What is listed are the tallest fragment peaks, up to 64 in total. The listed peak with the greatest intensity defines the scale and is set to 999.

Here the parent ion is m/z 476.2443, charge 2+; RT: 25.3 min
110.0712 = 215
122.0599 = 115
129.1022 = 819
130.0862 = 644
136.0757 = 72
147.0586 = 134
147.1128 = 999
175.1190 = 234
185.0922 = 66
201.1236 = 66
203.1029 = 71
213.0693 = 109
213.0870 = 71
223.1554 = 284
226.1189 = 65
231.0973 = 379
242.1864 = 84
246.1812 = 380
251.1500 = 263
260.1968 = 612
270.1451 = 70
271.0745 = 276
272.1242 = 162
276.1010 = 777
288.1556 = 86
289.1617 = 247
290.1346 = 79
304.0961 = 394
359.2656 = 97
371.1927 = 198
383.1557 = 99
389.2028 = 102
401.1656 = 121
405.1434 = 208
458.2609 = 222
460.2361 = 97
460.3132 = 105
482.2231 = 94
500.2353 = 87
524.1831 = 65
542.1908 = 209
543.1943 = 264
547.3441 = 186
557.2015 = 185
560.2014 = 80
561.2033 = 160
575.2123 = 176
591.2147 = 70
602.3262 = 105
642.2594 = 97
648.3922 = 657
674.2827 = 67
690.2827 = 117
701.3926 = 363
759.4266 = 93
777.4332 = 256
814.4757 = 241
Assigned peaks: 147.1128 y1 +K, 260.1968 y2 +L, 359.2656 y3 +V, 460.3132 y4 +T, 547.3441 y5 +S, 648.3922 y6 +T, 777.4332 y7 +E, 304.0961 b2 +(+43.01)-ME, 405.1434 b3 +T, 129.1022 y1-H2O, 130.0862 y1-NH3, 242.1864 y2-H2O, 759.4266 y7-H2O, 575.2123 b5-H2O, 674.2827 b6-H2O, 147.0586 a1, 276.1010 a2, 201.1236 internal-TV, 203.1029 internal-ET-CO, 213.0870 internal-ET-H2O, 231.0973 internal-ET, 270.1451 internal-STV-H2O, 272.1242 internal-TST-H2O, 288.1556 internal-STV, 290.1346 internal-TST, 389.2028 internal-TSTV
Proposed peptide: (+43.01)-METSTVLK (99%)
Mods: carbamylation on the N-terminus
Monoisotopic mass: 950.4743 Da
Error: -0.2 ppm
Matched intensity: 59%
Bond coverage: 7 of 7
Measured neutral mass: 950.474 Da

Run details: Species sampled: Homo sapiens. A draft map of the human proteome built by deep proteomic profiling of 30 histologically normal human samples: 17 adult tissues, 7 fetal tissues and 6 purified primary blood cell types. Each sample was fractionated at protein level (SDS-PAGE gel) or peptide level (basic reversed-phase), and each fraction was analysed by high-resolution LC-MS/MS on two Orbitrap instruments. Sample details: clinical group: histologically normal; time: adult; material: testis; extract: SDS-PAGE gel protein fractionation; method: gel fractionation, LTQ Orbitrap Elite; fraction: 03. Protein digestion was performed with trypsin. The fragments were produced by HCD.